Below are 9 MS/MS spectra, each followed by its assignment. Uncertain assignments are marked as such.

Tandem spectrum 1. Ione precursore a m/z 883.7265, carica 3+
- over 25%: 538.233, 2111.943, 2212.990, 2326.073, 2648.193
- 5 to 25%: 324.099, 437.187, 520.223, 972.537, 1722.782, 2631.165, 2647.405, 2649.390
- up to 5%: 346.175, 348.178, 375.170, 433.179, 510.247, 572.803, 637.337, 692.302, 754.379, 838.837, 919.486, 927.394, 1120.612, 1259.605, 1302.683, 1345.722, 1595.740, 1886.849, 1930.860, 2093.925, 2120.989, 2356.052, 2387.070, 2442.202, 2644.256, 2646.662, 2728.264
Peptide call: YC(cam)LTPEYPELGEPAHNHHAHNY
Estimated confidence: good
Peak annotations: 433.179 (y3), 692.302 (y12 2+), 1722.782 (y15), 2111.943 (y18), 2212.990 (y19), 2326.073 (y20), 324.099 (b2), 437.187 (b3), 538.233 (b4), 927.394 (b7), 2093.925 (y18-H2O), 520.223 (b4-H2O), 375.170 (C(cam)LT internal)

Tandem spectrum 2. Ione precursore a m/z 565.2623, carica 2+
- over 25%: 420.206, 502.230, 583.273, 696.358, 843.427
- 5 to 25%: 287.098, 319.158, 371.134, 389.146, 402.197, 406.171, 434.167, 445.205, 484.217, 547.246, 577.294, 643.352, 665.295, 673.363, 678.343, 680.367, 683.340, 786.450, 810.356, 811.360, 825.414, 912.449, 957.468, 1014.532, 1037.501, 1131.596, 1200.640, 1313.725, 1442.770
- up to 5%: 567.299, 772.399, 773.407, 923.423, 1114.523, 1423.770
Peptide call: GN(deam)NFLYTN(deam)GK
Estimated confidence: good
Peak annotations: 319.158 (y3), 420.206 (y4), 583.273 (y5), 696.358 (y6), 843.427 (y7), 957.468 (y8), 287.098 (b3), 434.167 (b4), 547.246 (b5), 811.360 (b7), 402.197 (y4-H2O), 678.343 (y6-H2O), 825.414 (y7-H2O), 406.171 (a4)

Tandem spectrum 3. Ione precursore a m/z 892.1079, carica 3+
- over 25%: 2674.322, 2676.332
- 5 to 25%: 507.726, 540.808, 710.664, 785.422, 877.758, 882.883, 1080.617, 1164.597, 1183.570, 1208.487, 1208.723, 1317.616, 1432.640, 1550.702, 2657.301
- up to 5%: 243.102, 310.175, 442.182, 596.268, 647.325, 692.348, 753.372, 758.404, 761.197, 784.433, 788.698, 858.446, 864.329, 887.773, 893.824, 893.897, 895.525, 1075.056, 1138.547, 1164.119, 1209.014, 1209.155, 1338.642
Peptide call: CPFPSRPDNGFVNYPAKPTLYYK
Estimated confidence: tentative
Peak annotations: 310.175 (y2), 784.433 (y6), 1080.617 (y9), 540.808 (y9 2+), 507.726 (b9 2+), 1317.616 (b12), 2674.322 (precursor)

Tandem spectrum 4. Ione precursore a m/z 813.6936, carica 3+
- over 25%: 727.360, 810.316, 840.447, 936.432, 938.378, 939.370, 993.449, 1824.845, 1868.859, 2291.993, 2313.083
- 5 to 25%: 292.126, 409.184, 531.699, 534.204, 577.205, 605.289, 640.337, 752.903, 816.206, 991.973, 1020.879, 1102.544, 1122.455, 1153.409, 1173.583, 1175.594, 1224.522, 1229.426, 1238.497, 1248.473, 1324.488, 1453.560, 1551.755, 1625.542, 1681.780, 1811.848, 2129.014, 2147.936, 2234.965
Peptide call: unidentified

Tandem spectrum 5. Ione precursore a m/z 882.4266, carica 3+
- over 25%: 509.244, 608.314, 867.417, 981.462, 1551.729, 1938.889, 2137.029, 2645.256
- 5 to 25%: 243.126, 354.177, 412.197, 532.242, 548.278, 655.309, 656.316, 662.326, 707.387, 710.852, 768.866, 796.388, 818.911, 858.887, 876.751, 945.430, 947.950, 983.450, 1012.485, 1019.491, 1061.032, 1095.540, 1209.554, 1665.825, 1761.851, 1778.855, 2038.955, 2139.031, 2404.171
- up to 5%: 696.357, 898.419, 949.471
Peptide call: IEPSSSHVAEGQTLDLNC(cam)VVPGQAH
Estimated confidence: good
Peak annotations: 412.197 (y4), 509.244 (y5), 608.314 (y6), 707.387 (y7), 867.417 (y8), 981.462 (y9), 1209.554 (y11), 1551.729 (b15), 1778.855 (b17), 1938.889 (b18), 1019.491 (b19 2+), 2137.029 (b20), 796.388 (y15-NH3 2+), 1761.851 (b17-NH3), 876.751 (precursor-NH3 3+), 2645.256 (precursor), 354.177 (PGQA internal)

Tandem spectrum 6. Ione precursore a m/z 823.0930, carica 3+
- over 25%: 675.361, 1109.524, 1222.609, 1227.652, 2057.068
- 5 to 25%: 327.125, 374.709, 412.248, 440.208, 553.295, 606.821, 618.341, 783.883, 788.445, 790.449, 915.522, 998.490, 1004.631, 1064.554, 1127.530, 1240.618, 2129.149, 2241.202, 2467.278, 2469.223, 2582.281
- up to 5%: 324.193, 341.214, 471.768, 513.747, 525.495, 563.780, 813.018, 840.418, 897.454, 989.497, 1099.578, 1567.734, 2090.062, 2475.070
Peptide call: ASAQTTSHELTIPNDLIGC(cam)IIGR
Estimated confidence: good
Peak annotations: 618.341 (y5), 675.361 (y6), 788.445 (y7), 1227.652 (y11), 513.747 (b10 2+), 1127.530 (b11), 1240.618 (b12), 840.418 (b16 2+), 1109.524 (b11-H2O), 1222.609 (b12-H2O), 2467.278 (precursor), 553.295 (PNDLI internal)

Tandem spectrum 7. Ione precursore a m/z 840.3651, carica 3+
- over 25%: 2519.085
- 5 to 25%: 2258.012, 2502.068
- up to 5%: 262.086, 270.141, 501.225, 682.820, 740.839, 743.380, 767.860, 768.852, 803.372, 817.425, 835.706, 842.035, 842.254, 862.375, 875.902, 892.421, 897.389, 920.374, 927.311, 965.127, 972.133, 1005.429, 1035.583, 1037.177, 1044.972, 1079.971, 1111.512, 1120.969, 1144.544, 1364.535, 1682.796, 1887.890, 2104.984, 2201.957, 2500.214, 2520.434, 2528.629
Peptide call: TC(cam)VADESAENC(cam)DKSLHTLFGDK plus a sodium ion in place of a proton (+21.982 Da), site not determined
Estimated confidence: tentative
Peak annotations: 817.425 (y7), 1079.971 (y19 2+), 2258.012 (y20), 262.086 (b2), 920.374 (b16 2+), 1120.969 (b20-NH3 2+), 2519.085 (precursor)

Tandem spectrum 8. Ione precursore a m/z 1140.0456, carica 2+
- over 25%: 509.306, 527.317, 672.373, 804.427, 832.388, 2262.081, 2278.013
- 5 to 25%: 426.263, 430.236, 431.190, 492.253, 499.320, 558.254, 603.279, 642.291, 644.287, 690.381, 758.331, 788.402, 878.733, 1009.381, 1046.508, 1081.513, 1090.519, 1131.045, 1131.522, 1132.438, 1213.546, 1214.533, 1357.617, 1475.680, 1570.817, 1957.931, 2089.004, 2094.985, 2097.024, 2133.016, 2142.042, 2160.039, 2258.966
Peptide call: AIQLTYNPDESSKPNMIDAAT
Estimated confidence: good
Peak annotations: 832.388 (y8), 1475.680 (y14), 2094.985 (y19), 426.263 (b4), 527.317 (b5), 690.381 (b6), 804.427 (b7), 2089.004 (b19), 2160.039 (b20), 603.279 (y6-H2O), 509.306 (b5-H2O), 672.373 (b6-H2O), 2142.042 (b20-H2O), 1131.045 (precursor-H2O 2+), 1131.522 (precursor-NH3 2+), 642.291 (PNMIDA internal), 644.287 (PDESSK internal)

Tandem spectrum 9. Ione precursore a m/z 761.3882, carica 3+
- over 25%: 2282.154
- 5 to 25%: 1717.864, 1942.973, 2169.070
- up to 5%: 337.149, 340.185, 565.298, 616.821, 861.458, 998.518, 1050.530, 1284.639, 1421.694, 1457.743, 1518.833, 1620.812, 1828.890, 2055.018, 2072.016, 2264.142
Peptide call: LPEPQPYPGAPHHSSYVHLR
Estimated confidence: good
Peak annotations: 861.458 (y7), 998.518 (y8), 616.821 (y10 2+), 1457.743 (y13), 1620.812 (y14), 1717.864 (y15), 1942.973 (y17), 2072.016 (y18), 2169.070 (y19), 340.185 (b3), 565.298 (b5), 1050.530 (b10), 1284.639 (b12), 1421.694 (b13), 1828.890 (y16-NH3), 2282.154 (precursor)

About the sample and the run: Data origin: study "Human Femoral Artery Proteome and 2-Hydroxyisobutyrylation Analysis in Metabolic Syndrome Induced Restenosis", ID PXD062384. The sample was taken from Homo sapiens. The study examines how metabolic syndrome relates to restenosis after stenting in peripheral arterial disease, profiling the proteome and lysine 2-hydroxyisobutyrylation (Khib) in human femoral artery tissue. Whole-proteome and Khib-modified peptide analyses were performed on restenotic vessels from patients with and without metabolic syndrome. Protein cleavage by trypsin. Which instrument? timsTOF Pro. Charge deconvolution was applied to those fragments whose charge was readable.